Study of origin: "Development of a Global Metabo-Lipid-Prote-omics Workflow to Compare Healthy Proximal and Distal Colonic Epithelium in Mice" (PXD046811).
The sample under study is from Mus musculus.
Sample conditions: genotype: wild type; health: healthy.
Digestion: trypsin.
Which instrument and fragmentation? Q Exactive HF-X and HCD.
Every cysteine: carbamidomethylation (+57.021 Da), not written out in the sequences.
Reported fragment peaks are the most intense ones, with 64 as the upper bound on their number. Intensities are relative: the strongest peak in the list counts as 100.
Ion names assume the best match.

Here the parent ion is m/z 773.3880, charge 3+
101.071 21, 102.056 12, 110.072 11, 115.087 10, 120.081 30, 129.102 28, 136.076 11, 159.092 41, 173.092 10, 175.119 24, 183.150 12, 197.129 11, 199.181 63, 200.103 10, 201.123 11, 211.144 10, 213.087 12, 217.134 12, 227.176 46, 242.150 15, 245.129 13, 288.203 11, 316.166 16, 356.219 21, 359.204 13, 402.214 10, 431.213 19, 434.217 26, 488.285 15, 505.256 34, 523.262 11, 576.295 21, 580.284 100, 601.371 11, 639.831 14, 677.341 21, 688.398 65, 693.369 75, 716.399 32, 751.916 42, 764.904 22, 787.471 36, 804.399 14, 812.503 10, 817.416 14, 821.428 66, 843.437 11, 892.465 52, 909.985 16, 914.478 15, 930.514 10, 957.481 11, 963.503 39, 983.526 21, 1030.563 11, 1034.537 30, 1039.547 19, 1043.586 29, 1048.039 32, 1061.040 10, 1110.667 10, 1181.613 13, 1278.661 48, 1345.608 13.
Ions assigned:
- y6, 688.40
- imm. W, 159.09
- y7, 787.47
- y1, 175.12
- b8, 914.48
- y4, 488.29
- b13, 1345.61
- imm. E, 102.06
- b7, 843.44
- y9, 1030.56
- y2, 288.20
- y5, 601.37
Leading candidate: IVDRMDLAGDSDGWVSLAELR (very high, 99%)
Molecular formula: C99H160N28O34S | Calculated monoisotopic mass: 2317.1372 Da | Precursor mass error: +2.1 ppm | Bonds covered: 10 of 20 | Source protein: Reticulocalbin-3 (Rcn3, Q8BH97) | Species: Mus musculus | Precursor neutral mass: 2317.142 Da